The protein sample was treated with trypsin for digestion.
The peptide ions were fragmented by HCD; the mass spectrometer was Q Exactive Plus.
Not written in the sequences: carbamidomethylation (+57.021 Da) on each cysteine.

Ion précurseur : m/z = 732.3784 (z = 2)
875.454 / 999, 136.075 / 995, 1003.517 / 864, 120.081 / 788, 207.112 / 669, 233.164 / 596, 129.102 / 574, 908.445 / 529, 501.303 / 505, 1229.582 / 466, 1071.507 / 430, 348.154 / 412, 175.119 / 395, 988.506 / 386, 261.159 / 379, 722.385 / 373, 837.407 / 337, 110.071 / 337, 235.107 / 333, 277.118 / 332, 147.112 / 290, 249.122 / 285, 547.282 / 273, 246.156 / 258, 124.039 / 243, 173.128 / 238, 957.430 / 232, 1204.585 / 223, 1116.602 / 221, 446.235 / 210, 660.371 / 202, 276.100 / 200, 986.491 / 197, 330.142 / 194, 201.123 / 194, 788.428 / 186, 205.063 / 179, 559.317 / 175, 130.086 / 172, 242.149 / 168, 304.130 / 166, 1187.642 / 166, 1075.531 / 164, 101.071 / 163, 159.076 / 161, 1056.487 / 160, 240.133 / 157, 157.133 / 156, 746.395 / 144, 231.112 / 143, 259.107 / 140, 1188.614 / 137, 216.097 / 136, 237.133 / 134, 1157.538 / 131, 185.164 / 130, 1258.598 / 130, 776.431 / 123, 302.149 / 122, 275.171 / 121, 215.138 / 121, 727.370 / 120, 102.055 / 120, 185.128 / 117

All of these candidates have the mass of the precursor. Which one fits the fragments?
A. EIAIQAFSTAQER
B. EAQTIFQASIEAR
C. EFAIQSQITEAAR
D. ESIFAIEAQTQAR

Result: C, EFAIQSQITEAAR. b and y ions that find a matching peak: 1 for A, 2 for B, 12 for C and 2 for D.

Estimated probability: 0.99
Interpreted peaks: y1 175.119; y2 246.156; y4 446.235; y5 547.282; y6 660.371; y7 788.428; y8 875.454; y9 1003.517; y10 1116.602; y11 1187.642; b2 277.118; b3 348.154; y9-NH3 986.491; b2-H2O 259.107; b3-H2O 330.142; a1 102.055; a2 249.122; immonium Q 101.071; immonium F 120.081
Looks chimeric with: FLESPDFQPSVAK, 2+, precursor 732.87. Ions: y1 147.112; b2 261.159; y5 501.303; y7 776.431; y9 988.506; y11 1204.585